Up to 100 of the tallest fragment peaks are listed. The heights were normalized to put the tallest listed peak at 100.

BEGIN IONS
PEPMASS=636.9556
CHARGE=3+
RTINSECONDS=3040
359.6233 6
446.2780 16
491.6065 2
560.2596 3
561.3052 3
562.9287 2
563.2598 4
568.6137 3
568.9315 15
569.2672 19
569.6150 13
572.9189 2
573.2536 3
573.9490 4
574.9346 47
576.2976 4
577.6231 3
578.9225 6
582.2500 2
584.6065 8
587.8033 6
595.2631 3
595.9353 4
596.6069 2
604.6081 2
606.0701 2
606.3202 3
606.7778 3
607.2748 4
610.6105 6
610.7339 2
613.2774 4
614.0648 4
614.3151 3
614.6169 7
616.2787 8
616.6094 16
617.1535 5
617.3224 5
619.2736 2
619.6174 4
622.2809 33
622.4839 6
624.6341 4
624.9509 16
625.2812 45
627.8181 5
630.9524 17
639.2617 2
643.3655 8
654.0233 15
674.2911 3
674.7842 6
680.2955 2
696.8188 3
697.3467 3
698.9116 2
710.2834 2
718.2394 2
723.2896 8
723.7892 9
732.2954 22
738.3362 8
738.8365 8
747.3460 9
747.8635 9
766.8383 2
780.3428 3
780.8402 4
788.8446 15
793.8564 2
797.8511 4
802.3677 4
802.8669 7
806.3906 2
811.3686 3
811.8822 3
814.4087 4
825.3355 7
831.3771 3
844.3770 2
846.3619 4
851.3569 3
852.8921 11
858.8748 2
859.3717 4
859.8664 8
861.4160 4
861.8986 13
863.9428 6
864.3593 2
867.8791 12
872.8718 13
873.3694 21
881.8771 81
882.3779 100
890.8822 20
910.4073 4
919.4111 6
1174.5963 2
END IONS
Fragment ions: nothing assigned
Leading candidate: unidentified
Observed mass: 1907.845 Da

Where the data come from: The sample comes from Mus musculus. Proteins were cut into peptides with trypsin. The spectra come from Orbitrap Fusion Lumos, and fragmentation was by CID.